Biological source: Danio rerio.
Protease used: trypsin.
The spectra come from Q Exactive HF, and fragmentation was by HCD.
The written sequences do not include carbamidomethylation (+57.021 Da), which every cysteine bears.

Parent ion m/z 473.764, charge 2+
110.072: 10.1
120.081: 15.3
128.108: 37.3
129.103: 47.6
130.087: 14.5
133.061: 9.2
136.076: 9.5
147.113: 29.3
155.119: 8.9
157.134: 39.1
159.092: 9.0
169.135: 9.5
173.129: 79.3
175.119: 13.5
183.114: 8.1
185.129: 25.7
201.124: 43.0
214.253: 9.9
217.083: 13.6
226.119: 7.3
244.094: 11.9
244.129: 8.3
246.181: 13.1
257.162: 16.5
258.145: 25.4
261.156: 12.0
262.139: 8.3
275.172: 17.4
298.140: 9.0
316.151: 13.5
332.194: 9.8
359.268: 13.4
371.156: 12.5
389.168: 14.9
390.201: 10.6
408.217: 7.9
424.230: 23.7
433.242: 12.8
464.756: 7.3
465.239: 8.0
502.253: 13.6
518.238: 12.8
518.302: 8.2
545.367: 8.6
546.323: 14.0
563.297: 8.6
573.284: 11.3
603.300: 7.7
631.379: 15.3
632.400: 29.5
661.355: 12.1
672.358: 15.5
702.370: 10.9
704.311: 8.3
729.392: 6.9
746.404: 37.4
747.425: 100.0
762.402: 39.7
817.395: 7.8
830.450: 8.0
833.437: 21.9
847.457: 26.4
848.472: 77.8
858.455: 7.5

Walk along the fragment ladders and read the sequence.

For the precursor at m/z 473.764 in charge state 2+, the neutral mass is 945.513 Da.

y series from the C-terminal end, starting value H2O + H+ (19.018):
y1 147.113: +128.095 = K
y2 261.156: +114.043 = N
y3 332.194: +71.038 = A
y4 433.242: +101.048 = T
y5 546.323: +113.081 = L/I
y6 661.355: +115.032 = D
y7 762.402: +101.047 = T
y8 833.437: +71.035 = A
Step from the final y ion to the whole peptide (MH+): 113.08 = L/I

Sequence matched: LATDLTANK (theoretical mass 945.513 Da). Caveat: nothing in these steps tells L from I.

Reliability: 99%
Ions assigned: {"y1-H2O": 129.103, "y7": 762.402, "a2": 157.134, "y1": 147.113, "b2": 185.129, "y8": 833.437, "y1-NH3": 130.087, "y5": 546.323, "y4": 433.242, "y6": 661.355, "y2": 261.156, "y3": 332.194, "y2-NH3": 244.129, "y8-H2O 2+": 408.217, "precursor-H2O 2+": 464.756}
Likely interfering peptide: VTDSSVIVK (2+, m/z 474.27): b2 201.124, y2 246.181, b3 316.151, y3 359.268, y5 545.367, y6 632.400, b7 702.370, y7 747.425, y8 848.472